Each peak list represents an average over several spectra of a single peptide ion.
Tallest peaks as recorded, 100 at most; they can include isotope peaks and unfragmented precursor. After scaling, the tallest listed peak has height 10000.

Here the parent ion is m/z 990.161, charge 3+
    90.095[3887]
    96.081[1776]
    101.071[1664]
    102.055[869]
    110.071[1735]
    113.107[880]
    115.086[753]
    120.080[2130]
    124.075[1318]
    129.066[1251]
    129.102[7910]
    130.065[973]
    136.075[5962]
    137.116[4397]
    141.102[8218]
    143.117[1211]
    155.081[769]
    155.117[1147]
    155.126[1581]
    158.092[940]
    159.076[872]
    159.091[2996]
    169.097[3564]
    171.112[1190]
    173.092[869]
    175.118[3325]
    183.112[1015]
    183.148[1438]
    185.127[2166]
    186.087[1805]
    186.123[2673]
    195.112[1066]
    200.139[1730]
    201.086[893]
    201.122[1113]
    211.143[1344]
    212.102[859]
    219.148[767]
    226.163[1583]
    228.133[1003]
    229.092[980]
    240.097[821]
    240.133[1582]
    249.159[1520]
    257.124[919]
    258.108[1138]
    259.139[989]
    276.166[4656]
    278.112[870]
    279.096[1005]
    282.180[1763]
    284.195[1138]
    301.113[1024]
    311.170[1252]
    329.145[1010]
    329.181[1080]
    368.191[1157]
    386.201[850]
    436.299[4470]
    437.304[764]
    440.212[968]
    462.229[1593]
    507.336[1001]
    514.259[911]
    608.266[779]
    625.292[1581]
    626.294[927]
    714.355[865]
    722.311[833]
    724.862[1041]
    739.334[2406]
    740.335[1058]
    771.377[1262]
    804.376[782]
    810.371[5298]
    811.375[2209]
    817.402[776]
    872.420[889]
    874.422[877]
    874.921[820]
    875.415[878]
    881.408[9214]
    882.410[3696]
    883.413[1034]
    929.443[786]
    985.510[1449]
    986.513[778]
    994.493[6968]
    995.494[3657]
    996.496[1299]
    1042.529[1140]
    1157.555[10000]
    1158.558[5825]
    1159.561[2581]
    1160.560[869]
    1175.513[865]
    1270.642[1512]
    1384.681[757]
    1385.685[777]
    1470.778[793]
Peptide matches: {"KAEQWATGLK[Label:13C(6)15N(2)]YDANNIYLAANYGETR": "confident"}
Share of listed intensity explained: 60% | Bond coverage: 16 of 25 | Stretches of unproven order: K1-A2, Q4-A6, T7-G8, K10-N14, G23-E24
Peak identities: 175.118 is y(1) | 276.166 is y(2) | 462.229 is y(4) | 625.292 is y(5) | 739.334 is y(6) | 810.371 is y(7) | 881.408 is y(8) | 994.493 is y(9) | 1157.555 is y(10) | 1270.642 is y(11) | 1384.681 is y(12) | 200.139 is b(2) | 329.181 is b(3) | 714.355 is b(6) | 872.420 is b(8) | 985.510 is b(9) | 158.092 is y(1)-NH3 | 259.139 is y(2)-NH3 | 608.266 is y(5)-NH3 | 722.311 is y(6)-NH3 | 183.112 is b(2)-NH3 | 311.170 is b(3)-H2O | 440.212 is b(4)-NH3 | 143.117 is int GL-CO | 155.081 is int AT-H2O | 159.076 is int TG | 171.112 is int GL | 173.092 is int AT | 185.127 is int LA | 186.087 is int AN | 201.086 is int AE | 228.133 is int NI | 229.092 is int NN | 240.097 is int EQ-H2O | 257.124 is int AAN | 258.108 is int EQ | 278.112 is int NY | 279.096 is int YD | 301.113 is int DAN | 329.145 is int AEQ | 101.071 is immonium Q | 102.055 is immonium E | 136.075 is immonium Y | 159.091 is immonium W | 626.294 is y(5) iso1 | 740.335 is y(6) iso1 | 811.375 is y(7) iso1 | 882.410 is y(8) iso1 | 883.413 is y(8) iso2 | 986.513 is b(9) iso1 | 995.494 is y(9) iso1 | 996.496 is y(9) iso2 | 1158.558 is y(10) iso1 | 1159.561 is y(10) iso2 | 1160.560 is y(10) iso3 | 1385.685 is y(12) iso1

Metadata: The specimen is from Escherichia coli. The fragments were produced by HCD.